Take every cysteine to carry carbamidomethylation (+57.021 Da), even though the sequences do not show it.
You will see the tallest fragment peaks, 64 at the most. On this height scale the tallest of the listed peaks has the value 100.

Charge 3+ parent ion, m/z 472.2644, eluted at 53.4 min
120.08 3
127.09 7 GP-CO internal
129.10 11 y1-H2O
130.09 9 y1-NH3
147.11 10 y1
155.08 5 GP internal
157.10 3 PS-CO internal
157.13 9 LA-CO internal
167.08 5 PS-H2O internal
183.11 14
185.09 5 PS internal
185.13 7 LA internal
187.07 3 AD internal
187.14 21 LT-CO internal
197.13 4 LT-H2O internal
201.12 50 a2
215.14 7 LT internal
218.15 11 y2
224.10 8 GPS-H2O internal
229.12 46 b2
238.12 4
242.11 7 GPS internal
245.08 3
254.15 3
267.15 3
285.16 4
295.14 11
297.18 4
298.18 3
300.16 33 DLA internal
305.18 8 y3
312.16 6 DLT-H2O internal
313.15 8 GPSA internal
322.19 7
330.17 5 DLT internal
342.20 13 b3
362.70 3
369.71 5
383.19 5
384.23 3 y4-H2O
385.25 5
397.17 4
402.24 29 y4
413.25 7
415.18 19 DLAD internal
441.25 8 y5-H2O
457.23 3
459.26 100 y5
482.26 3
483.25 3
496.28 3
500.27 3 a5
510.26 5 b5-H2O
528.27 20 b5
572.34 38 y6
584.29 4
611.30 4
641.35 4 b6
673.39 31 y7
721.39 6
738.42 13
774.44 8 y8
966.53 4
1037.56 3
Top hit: LDLADLTTIGPSAK
Probability: 99%
Calculated monoisotopic mass: 1413.7715 Da
Precursor mass error: -0.1 ppm
Matched intensity: 81%
Bond coverage: 11 of 13
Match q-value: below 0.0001
Taxon: Gibberella zeae

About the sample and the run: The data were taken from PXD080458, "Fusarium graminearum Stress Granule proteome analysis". The specimen is from Fusarium graminearum. Sample details: extract: stress granule-enriched fraction. Proteins were digested with trypsin. Analysis was carried out on Q Exactive.